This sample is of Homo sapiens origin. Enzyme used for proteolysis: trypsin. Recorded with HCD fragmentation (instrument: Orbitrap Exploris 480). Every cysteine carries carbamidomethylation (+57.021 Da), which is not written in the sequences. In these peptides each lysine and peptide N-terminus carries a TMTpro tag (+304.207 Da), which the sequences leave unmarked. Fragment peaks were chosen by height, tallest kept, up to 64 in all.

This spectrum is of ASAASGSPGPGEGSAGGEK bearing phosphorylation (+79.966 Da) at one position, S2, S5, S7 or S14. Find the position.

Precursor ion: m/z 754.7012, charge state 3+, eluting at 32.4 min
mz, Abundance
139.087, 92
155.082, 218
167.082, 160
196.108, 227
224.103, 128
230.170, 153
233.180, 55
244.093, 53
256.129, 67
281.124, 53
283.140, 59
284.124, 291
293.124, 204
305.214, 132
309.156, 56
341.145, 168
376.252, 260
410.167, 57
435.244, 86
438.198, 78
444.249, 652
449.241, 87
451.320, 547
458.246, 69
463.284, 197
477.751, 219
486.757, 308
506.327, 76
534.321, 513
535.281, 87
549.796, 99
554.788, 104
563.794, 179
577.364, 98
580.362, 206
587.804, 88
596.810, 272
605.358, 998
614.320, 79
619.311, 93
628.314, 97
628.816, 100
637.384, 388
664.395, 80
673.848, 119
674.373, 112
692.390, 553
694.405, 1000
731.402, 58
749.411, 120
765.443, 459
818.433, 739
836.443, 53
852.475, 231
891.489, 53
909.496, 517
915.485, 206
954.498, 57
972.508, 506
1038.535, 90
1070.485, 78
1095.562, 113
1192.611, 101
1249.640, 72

The modification is located at S7, i.e. ASAASGS(ph)PGPGEGSAGGEK. The signal assigned to b5 at 692.390 and b6 at 749.411 is compatible with S7 and not with S5. The ions b3 at 534.321, b4 at 605.358 and b5 at 692.390 fit S7 and not S2. y10^2+ at 596.810, y6 at 852.475 and y7 at 909.496: consistent with S7, not with S14.

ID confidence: secure, 99%
Ions assigned:
  694.41 y4
  605.36 b4
  818.43 b7-98
  692.39 b5
  451.32 y1
  909.50 y7
  534.32 b3
  972.51 b9-98
  765.44 y5
  637.38 y3
  284.12 internal PGE
  596.81 y10^2+
  376.25 b1
  852.48 y6
  155.08 internal PG
  915.49 b8-98
  580.36 y2
  463.28 b2
  341.15 internal GPGE
  305.21 whole tag
  749.41 b6
  673.85 y12^2+
  1095.56 y9
  674.37 b5-18
  1192.61 y10
  577.36 a4
  1038.54 y8
  587.80 y10-18^2+
  664.40 a5
  1070.49 b9
  438.20 internal PGPGE
  506.33 a3
  1249.64 y11
  731.40 b6-18
  309.16 internal PGPG
  891.49 y7-18
  244.09 internal GEG